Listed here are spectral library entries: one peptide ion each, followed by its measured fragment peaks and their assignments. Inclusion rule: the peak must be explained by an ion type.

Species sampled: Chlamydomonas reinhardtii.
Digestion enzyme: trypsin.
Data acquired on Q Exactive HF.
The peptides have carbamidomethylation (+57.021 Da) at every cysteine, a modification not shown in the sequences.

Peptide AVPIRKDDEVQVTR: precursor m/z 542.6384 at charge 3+
143.118 ... 3 <a(2)>
375.236 ... 1 <y(3)>
485.936 ... 3 <y(12)+++>
486.265 ... 4 <y(4)-NH3>
503.294 ... 4 <y(4)>
602.361 ... 3 <y(5)>
614.811 ... 2 <y(10)-NH3++>
731.405 ... 2 <y(6)>
846.431 ... 3 <y(7)>
1089.557 ... 4 <y(9)>
1437.776 ... 6 <y(12)-H2O>
1455.789 ... 100 <y(12)>
Match confidence: 99%

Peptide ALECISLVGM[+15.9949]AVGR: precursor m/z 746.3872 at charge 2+
157.133 ... 4 <a(2)>
175.119 ... 7 <y(1)>
185.128 ... 5 <b(2)>
232.141 ... 3 <y(2)>
314.169 ... 4 <b(3)>
402.246 ... 7 <y(4)>
542.301 ... 20 <y(6)-CH4SO>
606.302 ... 9 <y(6)>
841.486 ... 100 <y(9)-CH4SO>
905.479 ... 49 <y(9)>
Match confidence: 99%

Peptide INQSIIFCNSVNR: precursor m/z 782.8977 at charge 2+
228.134 ... 3 <b(2)>
243.109 ... 2 <internal NQ>
289.163 ... 2 <y(2)>
425.212 ... 5 <b(4)-H2O>
426.197 ... 2 <b(4)-NH3>
443.224 ... 2 <b(4)>
749.336 ... 21 <y(6)>
896.403 ... 73 <y(7)>
1009.490 ... 100 <y(8)>
1122.569 ... 31 <y(9)>
1209.594 ... 48 <y(10)>
1337.662 ... 21 <y(11)>
Match confidence: 99%